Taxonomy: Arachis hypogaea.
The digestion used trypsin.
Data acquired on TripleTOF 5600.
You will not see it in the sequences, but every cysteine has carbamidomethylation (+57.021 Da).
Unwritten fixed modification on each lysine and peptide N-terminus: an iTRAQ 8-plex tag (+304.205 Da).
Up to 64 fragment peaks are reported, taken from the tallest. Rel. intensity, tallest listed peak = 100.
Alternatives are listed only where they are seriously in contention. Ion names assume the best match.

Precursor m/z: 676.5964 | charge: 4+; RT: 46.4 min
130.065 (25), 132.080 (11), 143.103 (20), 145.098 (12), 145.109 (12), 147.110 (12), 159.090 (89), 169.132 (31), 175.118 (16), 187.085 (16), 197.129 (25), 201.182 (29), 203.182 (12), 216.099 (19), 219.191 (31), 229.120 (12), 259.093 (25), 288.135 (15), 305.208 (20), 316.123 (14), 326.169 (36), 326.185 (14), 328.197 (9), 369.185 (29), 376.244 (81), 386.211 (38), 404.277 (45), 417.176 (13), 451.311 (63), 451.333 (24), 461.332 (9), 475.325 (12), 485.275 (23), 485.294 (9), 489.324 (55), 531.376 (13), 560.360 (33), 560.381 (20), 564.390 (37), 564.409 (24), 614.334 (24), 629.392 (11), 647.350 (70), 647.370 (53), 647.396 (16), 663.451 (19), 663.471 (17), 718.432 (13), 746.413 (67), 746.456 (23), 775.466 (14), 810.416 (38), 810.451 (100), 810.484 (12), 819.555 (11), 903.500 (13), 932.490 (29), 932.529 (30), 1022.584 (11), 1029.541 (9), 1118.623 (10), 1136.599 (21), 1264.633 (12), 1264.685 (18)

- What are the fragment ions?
  175.118 is y1; 386.211 is y4; 485.275 is y5; 614.334 is y6; 810.451 is y8; 1022.584 is y10; 376.244 is b1; 489.324 is b2; 560.381 is b3; 647.396 is b4; 775.466 is b5; 903.500 is b6; 1118.623 is b9; 369.185 is y4-NH3; 629.392 is b4-H2O; 1029.541 is b8-H2O; 461.332 is a2; 216.099 is int(SGA); 326.169 is int(PVE); 417.176 is int(TWE); 159.090 is immonium W; 305.208 is whole tag

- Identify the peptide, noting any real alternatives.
  AIASQQSGAFTWEIVPVEVPGGR
Est. probability: 0.99

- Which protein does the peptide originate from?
  Acetoacetyl-coenzyme A thiolase (ACAT, A0A0R4UZT6), residues 196 to 218.